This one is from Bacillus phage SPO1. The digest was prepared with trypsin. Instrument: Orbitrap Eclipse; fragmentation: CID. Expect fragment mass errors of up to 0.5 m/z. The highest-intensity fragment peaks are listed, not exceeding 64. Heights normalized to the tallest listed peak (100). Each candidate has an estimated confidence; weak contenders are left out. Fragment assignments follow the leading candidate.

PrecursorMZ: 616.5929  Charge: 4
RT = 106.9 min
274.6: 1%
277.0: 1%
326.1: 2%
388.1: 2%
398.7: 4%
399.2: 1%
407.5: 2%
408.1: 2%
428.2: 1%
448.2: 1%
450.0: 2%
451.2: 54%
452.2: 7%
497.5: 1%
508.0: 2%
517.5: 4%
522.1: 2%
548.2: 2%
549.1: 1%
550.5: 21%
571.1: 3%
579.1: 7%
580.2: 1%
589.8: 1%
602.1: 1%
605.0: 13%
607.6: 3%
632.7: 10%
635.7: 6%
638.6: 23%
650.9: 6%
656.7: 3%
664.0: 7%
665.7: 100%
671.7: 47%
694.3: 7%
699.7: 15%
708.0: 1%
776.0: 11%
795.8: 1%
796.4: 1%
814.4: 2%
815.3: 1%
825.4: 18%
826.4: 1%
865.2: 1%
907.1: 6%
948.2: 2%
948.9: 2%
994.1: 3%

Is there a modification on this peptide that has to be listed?
Yes - a TMTpro tag on the N-terminus, a TMTpro tag on K1 and a TMTpro tag on K12.

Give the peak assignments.
- y1 +K(tmtpro), 451.2
- y2 +V, 550.5
- y3^2 +T, 326.1
- b6^2, 694.3
- b7^2 +Y, 776.0
- b8^2 +V, 825.4
- b9^2 +Y, 907.1
- y1 13C, 452.2

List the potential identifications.
(tmtpro)-K(tmtpro)EDDQYYVYTVK(tmtpro) - near certain, 99%